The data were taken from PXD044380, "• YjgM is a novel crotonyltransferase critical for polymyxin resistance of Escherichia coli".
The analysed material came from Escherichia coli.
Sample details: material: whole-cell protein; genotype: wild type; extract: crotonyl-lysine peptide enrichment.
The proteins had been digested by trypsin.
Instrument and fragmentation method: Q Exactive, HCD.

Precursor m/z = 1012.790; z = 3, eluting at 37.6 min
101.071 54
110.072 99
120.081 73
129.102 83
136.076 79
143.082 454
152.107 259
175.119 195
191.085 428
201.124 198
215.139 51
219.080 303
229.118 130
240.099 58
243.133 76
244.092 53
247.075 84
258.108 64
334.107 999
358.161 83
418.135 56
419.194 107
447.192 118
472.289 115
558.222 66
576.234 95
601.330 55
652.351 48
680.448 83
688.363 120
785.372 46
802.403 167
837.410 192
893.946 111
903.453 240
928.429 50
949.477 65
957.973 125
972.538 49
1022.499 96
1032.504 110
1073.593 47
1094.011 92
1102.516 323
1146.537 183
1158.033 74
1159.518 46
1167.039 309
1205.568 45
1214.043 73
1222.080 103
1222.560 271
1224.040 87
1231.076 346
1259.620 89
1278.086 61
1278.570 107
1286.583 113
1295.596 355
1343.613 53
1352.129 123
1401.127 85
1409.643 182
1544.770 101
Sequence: SMDLEQEC(+57.02)EQLREELNETNSETK(+68.03)R
Probability correct: 99%
PTMs: carbamidomethylation on C8 and crotonylation on K23 | Calculated mass: 3035.3448 Da | From protein: DNA-directed RNA polymerase subunit beta' (rpoC, P0A8T8) | Residues: 191-214 | Taxon: Escherichia coli
Explained peaks:
| m/z | ion |
|---|---|
| 175.119 | y1 |
| 472.289 | y3 |
| 601.330 | y4 |
| 688.363 | y5 |
| 802.403 | y6 |
| 903.453 | y7 |
| 1032.504 | y8 |
| 1146.537 | y9 |
| 1259.620 | y10 |
| 837.410 | y13++ |
| 893.946 | y14++ |
| 957.973 | y15++ |
| 1022.499 | y16++ |
| 1102.516 | y17++ |
| 1167.039 | y18++ |
| 1231.076 | y19++ |
| 1295.596 | y20++ |
| 1352.129 | y21++ |
| 1409.643 | y22++ |
| 219.080 | b2 |
| 334.107 | b3 |
| 447.192 | b4 |
| 576.234 | b5 |
| 785.372 | y6-NH3 |
| 1094.011 | y17-NH3++ |
| 1158.033 | y18-H2O++ |
| 1222.560 | y19-NH3++ |
| 1286.583 | y20-H2O++ |
| 1343.613 | y21-NH3++ |
| 1401.127 | y22-NH3++ |
| 558.222 | b5-H2O |
| 191.085 | a2 |
| 419.194 | a4 |
| 201.124 | int(DL-CO) |
| 215.139 | int(LE-CO) |
| 229.118 | int(DL) |
| 240.099 | int(EQ-H2O) |
| 243.133 | int(LE) |
| 244.092 | int(NE) |
| 247.075 | int(MD) |
| 258.108 | int(EQ) |
| 358.161 | int(DLE) |
| 101.071 | immonium Q |